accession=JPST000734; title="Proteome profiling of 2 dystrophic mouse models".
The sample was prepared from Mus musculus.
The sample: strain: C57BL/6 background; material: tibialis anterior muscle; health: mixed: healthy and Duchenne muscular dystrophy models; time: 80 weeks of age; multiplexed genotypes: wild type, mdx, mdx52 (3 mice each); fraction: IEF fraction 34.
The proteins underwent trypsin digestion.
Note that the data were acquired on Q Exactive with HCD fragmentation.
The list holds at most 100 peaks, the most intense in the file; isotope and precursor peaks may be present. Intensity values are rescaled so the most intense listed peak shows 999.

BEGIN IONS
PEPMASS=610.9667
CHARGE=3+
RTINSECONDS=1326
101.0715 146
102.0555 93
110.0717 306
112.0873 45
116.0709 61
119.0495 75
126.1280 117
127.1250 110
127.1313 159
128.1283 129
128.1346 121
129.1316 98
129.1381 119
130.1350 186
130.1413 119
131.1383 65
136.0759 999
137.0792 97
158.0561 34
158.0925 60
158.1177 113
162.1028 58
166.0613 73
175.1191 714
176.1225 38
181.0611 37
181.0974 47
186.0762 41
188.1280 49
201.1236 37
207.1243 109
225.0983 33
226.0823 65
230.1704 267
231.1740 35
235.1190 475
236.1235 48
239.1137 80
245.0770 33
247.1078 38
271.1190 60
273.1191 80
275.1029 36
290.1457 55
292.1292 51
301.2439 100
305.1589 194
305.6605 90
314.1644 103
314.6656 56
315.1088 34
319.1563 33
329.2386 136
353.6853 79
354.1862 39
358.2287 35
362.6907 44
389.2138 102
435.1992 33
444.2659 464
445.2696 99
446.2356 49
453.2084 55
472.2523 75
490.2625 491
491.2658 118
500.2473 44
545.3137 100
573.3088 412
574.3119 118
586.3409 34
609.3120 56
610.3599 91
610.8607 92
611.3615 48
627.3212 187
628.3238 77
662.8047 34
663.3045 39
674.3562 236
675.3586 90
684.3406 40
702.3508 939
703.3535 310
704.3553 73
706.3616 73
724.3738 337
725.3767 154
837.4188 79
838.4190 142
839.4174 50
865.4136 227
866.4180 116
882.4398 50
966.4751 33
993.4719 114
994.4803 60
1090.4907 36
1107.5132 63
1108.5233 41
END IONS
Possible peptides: {"[TMT6plex]-VDEEYQNPHTVDR": "99%"}
Elemental formula: C75[13C]4H120N21[15N]O28
Error: +2.0 ppm
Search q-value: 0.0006
Organism: Mus musculus
Observed mass: 1829.878 Da
Identified fragments:
136.0759: imm Y
702.3508: b4
175.1191: y1
490.2625: y4
235.1190: internal PH
444.2659: b2
573.3088: b3
724.3738: y6
703.3535: b4 13C
110.0717: imm H
230.1704: intact tag
674.3562: a4
865.4136: b5
305.1589: y5-H2O^2+
627.3212: y5
130.1350: reporter ion
127.1313: reporter ion
725.3767: y6 13C
101.0715: imm Q
838.4190: y7
329.2386: b1
128.1283: reporter ion
128.1346: reporter ion
130.1413: reporter ion
129.1381: reporter ion
491.2658: y4 13C
574.3119: b3 13C
126.1280: reporter ion
866.4180: b5 13C
993.4719: b6
127.1250: reporter ion
207.1243: internal PH-CO
314.1644: y5^2+
389.2138: y3
301.2439: a1
545.3137: a3
445.2696: b2 13C
129.1316: reporter ion
137.0792: imm Y 13C
102.0555: imm E
675.3586: a4 13C
305.6605: y5-H2O^2+ 13C
239.1137: internal HT
273.1191: y2-NH3
353.6853: y6-H2O^2+
837.4188: a5
628.3238: y5 13C
472.2523: y4-H2O
706.3616: y6-H2O
704.3553: b4 13C2
131.1383: reporter ion
1107.5132: b7
994.4803: b6 13C
158.0925: y1-NH3
609.3120: y5-H2O
314.6656: y5^2+ 13C
290.1457: y2
453.2084: internal HTVD
292.1292: internal YQ
839.4174: y7 13C
236.1235: internal PH 13C
112.0873: imm R-NH3
362.6907: y6^2+
1108.5233: b7 13C
684.3406: b4-H2O
354.1862: y6-H2O^2+ 13C
663.3045: b9-NH3^2+ 13C
176.1225: y1 13C
201.1236: internal TV
1090.4907: b7-NH3
231.1740: intact tag 13C
662.8047: b9-NH3^2+
966.4751: y8
245.0770: internal DE